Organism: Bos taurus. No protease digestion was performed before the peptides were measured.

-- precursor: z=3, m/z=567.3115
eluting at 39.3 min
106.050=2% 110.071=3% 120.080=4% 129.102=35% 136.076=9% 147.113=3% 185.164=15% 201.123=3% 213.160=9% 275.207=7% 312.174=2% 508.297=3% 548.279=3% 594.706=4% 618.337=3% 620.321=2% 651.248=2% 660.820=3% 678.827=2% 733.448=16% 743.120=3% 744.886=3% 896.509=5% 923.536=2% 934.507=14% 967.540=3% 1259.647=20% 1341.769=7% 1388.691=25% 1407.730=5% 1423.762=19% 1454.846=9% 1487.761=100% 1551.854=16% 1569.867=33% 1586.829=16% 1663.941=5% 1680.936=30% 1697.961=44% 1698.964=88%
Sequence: LVVEYEAYPKPVHR
How sure: 99%
Competing matches: none in contention
Modifications: none | Theoretical neutral mass: 1698.9093 Da | Precursor error: +2.0 ppm | Matched intensity: 39% | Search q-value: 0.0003 | Stretches of unproven order: Y5-E6, P9-K10, P11-V12, H13-R14
Interpreted peaks: imm(H) at 110.071, imm(Y) at 136.076, a2 at 185.164, b2 at 213.160, y2 at 312.174, y4 at 508.297, y6 at 733.448, y7 at 896.509, y8 at 967.540, y10 at 1259.647, y11 at 1388.691, y12 at 1487.761, y13 at 1586.829